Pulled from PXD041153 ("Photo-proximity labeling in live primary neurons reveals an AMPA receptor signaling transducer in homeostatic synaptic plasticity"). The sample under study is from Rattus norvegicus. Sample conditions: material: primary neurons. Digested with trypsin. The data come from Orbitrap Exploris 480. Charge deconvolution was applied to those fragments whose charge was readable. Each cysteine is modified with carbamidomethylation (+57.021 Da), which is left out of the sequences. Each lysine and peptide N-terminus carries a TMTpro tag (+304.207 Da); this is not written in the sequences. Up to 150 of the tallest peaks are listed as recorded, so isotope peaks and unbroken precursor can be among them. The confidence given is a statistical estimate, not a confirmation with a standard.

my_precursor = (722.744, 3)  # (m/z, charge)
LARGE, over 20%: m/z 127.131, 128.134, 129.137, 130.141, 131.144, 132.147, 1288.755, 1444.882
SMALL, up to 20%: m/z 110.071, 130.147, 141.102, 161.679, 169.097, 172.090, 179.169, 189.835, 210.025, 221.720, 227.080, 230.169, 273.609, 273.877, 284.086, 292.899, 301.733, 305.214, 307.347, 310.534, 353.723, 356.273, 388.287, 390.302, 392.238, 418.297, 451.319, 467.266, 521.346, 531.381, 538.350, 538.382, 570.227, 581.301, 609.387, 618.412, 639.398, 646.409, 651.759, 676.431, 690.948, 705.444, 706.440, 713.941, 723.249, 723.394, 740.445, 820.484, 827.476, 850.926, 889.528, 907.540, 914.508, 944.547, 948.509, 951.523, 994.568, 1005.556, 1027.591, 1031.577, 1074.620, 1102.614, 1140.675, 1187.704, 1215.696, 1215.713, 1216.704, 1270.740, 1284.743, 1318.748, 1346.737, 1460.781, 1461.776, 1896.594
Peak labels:
y1	451.32
y2	538.35
y3	609.39
y4	706.44
y4++	353.72
y5	820.48
y6	951.52
b6	944.55
b7	1031.58
b8	1102.61
b9	1215.70
b10	1346.74
b11	1460.78
a8	1074.62
a9	1187.70
a10	1318.75
tag ion	305.21
reporter ion	127.13
reporter ion	128.13
reporter ion	129.14
reporter ion	130.14
reporter ion	130.15
reporter ion	131.14
reporter ion	132.15
b9 iso1	1216.70
b11 iso1	1461.78
Peptide call: RPISADSAIMNPASK, probability 0.99
Elemental formula: C81[13C]14H162N22[15N]4O28S
Calculated monoisotopic mass: 2165.2124 Da
Share of listed intensity explained: 64%
Backbone bonds with an ion: 9 of 14
Measured neutral mass: 2165.210 Da
Order not fixed by the main ion series: R1-D6